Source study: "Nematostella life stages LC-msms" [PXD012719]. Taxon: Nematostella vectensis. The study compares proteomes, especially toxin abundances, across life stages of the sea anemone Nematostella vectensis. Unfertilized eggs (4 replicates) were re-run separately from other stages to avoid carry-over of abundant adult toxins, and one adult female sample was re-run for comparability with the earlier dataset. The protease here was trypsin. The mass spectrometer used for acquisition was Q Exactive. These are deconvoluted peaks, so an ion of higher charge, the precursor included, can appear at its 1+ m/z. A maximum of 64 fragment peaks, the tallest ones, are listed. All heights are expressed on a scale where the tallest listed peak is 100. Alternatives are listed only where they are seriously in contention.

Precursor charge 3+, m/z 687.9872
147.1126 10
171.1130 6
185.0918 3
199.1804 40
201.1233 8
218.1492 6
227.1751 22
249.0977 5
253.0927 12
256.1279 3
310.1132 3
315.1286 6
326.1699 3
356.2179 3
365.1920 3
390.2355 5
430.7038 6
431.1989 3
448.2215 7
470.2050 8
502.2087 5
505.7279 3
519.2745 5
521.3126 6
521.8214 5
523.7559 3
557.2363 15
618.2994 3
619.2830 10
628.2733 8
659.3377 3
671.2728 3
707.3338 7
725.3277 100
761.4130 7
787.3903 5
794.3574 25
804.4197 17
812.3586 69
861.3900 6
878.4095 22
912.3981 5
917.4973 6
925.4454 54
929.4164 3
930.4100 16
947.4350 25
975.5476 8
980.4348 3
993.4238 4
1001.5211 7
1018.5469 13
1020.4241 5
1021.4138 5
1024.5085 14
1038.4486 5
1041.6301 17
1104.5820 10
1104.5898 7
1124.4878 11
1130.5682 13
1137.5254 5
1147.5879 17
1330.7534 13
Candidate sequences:
- QHVGVDANGC[+57.0215]VLSPASC[+57.0215]YK [almost certain]
Chemical formula: C86H136N26O29S2; Cleavages seen: 10 of 18; From protein: Tudor domain-containing protein (NEMVEDRAFT_v1g248415, A7T0X8); Location: 593-611; Species: Nematostella vectensis
Assigned peaks: 147.1126 = y1+ | 470.2050 = y3+ | 557.2363 = y4+ | 628.2733 = y5+ | 725.3277 = y6+ | 812.3586 = y7+ | 925.4454 = y8+ | 1024.5085 = y9+ | 365.1920 = b3+ | 878.4095 = b9+ | 1038.4486 = b10+ | 249.0977 = b2-NH3+ | 618.2994 = b6-H2O+ | 619.2830 = b6-NH3+ | 861.3900 = b9-NH3+ | 430.7038 = b9-H2O++ | 431.1989 = b9-NH3++ | 1020.4241 = b10-H2O+ | 1021.4138 = b10-NH3+ | 185.0918 = int SP | 201.1233 = int LS | 256.1279 = int SPA